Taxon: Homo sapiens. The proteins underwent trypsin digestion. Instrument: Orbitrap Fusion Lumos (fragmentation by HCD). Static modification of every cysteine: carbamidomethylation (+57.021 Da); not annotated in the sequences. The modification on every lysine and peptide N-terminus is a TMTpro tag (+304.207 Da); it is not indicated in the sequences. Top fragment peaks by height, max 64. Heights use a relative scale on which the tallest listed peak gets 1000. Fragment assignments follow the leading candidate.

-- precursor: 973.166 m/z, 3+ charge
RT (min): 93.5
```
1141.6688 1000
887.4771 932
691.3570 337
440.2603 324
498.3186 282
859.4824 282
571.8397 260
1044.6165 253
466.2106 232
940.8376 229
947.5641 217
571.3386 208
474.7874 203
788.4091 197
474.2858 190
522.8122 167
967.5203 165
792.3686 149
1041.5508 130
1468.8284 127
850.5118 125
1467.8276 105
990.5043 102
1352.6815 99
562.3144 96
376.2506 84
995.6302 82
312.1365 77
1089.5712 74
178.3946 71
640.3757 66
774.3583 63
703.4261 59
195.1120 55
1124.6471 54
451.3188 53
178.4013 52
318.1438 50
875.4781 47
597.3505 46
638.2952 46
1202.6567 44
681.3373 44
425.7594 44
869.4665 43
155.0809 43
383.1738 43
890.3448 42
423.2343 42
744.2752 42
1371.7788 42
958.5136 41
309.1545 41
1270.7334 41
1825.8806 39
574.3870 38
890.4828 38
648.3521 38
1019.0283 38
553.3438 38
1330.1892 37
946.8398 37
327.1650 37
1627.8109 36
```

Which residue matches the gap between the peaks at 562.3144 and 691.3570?
That is a gap of 129.0426, so it matches glutamate (E) (residue mass 129.0426).

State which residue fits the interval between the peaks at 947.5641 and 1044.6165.
A residue mass of 97.0528, that of proline (P), matches the observed gap of 97.0524.

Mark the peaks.
- internal-PG, 155.0809
- internal-PP, 195.1120
- internal-PTQ-H2O, 309.1545
- internal-PTQ, 327.1650
- b1, 376.2506
- internal-PGPM, 383.1738
- y4-NH3, 423.2343
- y8++, 425.7594
- y4, 440.2603
- y9++, 474.2858
- y9++ 13C, 474.7874
- y10++, 522.8122
- y5, 553.3438
- b3, 562.3144
- y11++, 571.3386
- y11++ 13C, 571.8397
- y6, 640.3757
- b4, 691.3570
- b5, 788.4091
- y8, 850.5118
- a6, 859.4824
- b6-H2O, 869.4665
- b6, 887.4771
- y9, 947.5641
- b8, 1041.5508
- y10, 1044.6165
- y11-NH3, 1124.6471
- y11, 1141.6688
- b11-H3PO4, 1352.6815
- y14, 1467.8276
- y14 13C, 1468.8284

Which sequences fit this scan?
AGEEPVPGPMT[Phospho]PTQPPPPLSLPPAR (confident)